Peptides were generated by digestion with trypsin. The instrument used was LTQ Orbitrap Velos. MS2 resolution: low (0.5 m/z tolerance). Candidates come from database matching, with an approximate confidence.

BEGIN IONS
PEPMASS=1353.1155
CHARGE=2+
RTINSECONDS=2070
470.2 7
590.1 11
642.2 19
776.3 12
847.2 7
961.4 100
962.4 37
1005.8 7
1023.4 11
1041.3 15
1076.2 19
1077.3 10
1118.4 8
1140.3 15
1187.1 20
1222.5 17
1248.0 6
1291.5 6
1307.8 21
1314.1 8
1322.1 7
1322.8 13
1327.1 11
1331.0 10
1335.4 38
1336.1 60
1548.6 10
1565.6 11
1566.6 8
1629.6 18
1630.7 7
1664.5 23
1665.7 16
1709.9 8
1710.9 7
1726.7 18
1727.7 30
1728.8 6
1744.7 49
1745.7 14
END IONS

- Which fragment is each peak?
  590.1 [y5], 776.3 [y6], 847.2 [y7], 961.4 [y9], 1076.2 [y10], 1291.5 [y12], 1565.6 [y14], 1664.5 [y15], 1118.4 [y21++], 1187.1 [y22++], 1222.5 [y23++], 470.2 [b4], 642.2 [b6], 1041.3 [b10], 1140.3 [b11], 1629.6 [b15], 1744.7 [b16], 1548.6 [y14-NH3], 1726.7 [b16-H2O], 1727.7 [b16-NH3], 1023.4 [b10-H2O or y19-H2O++], 962.4 [y9 isotope], 1077.3 [y10 isotope], 1566.6 [y14 isotope], 1630.7 [b15 isotope], 1728.8 [b16-NH3 isotope], 1745.7 [b16 isotope]

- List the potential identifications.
  * FNAHGDANTIVC(cam)NSKDGGAWGTEQR, probability 0.99

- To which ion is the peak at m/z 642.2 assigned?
  The peak at m/z 642.2 is assigned to b6, which represents the first 6 residues (FNAHGD), charge 1+.